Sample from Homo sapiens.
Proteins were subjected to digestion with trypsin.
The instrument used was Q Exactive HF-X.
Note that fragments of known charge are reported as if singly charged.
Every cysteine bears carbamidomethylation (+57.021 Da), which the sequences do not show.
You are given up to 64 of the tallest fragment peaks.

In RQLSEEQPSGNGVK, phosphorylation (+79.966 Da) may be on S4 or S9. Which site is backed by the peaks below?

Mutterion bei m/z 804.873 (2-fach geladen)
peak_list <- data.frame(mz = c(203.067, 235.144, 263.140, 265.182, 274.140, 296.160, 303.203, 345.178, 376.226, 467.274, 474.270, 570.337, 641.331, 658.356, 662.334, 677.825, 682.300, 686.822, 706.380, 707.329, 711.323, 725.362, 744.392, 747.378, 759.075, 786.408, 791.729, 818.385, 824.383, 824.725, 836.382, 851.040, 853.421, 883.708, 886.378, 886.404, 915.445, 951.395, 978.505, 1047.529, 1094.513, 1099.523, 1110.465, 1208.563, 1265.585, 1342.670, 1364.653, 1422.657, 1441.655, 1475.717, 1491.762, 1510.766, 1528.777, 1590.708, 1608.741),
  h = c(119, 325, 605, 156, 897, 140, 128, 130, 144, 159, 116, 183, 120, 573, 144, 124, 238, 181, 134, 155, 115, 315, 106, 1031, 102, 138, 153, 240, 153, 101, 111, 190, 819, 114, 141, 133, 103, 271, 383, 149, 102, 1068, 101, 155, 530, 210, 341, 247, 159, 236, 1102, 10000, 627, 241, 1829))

Answer: S4 (RQLS[Phospho]EEQPSGNGVK). The modification must be on S4, not on S9, to fit y(7) at 658.356, y(8) at 786.408 and b(7) at 951.395.

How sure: confident, 99%
Fragment annotation: {"303.203": "y(3)", "474.270": "y(5)", "658.356": "y(7)", "786.408": "y(8)", "915.445": "y(9)", "951.395": "b(7)", "641.331": "y(7)-NH3", "677.825": "y(13)-H3PO4(2+)", "467.274": "b(4)-H3PO4", "725.362": "b(6)-H3PO4", "853.421": "b(7)-H3PO4", "1094.513": "b(10)-H3PO4", "1208.563": "b(11)-H3PO4", "1265.585": "b(12)-H3PO4", "1364.653": "b(13)-H3PO4", "1608.741": "precursor"}